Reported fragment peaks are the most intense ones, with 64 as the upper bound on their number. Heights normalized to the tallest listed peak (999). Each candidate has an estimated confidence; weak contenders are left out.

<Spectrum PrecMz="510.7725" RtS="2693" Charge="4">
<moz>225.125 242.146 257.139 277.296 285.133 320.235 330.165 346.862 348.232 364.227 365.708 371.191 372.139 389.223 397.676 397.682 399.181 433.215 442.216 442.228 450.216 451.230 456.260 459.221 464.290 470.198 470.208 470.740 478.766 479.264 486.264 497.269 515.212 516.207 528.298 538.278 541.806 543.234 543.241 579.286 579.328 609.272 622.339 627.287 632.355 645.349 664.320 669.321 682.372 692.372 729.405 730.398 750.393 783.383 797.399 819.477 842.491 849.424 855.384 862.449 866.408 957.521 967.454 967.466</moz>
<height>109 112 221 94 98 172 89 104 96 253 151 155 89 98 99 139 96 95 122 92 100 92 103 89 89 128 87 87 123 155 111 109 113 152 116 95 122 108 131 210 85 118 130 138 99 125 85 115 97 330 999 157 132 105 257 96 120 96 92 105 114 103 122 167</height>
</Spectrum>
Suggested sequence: IIHFGGDGSTVNIGHQFLK, 90%
Molecular formula: C93H142N26O26 | Monoisotopic mass: 2039.0589 Da | Precursor error: +1.0 ppm | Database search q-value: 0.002 | From protein: Thiamine pyrophosphate enzyme TPP-binding domain-containing protein (NEF87_002873, A0ABY6HSV5) | Measured neutral mass: 2039.061 Da | Cleavage: one end was not made by the enzyme | Residues whose order the peaks leave open: I1-H3, F4-G8, S9-T10, G14-K19
Peaks accounted for: {"b3": 364.227, "int GHQF": 470.208, "y8++": 478.766, "y9++": 528.298, "y11++": 622.339, "y6": 729.405, "b8": 797.399, "y7": 842.491, "b9-H2O": 866.408, "b10-H2O": 967.466}

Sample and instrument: Sample origin: Candidatus Lokiarchaeum ossiferum. The study asks which proteins interact with the archaeal actin homologue (Lokiactin) in the Asgard archaeon Candidatus Lokiarchaeum ossiferum, as part of work on actin-dependent protrusion dynamics and crawling motility. Formaldehyde-crosslinked enrichment cultures were lysed, and Lokiactin complexes were immunoprecipitated with an anti-Lokiactin antibody, with IgG beads as the negative control, in replicate pull-downs. The sample: material: formaldehyde-crosslinked cell lysate; treatment: anti-Lokiactin antibody pull-down; extract: immunoprecipitation, on-bead digest. Proteins were proteolysed with trypsin. Data acquired on timsTOF HT.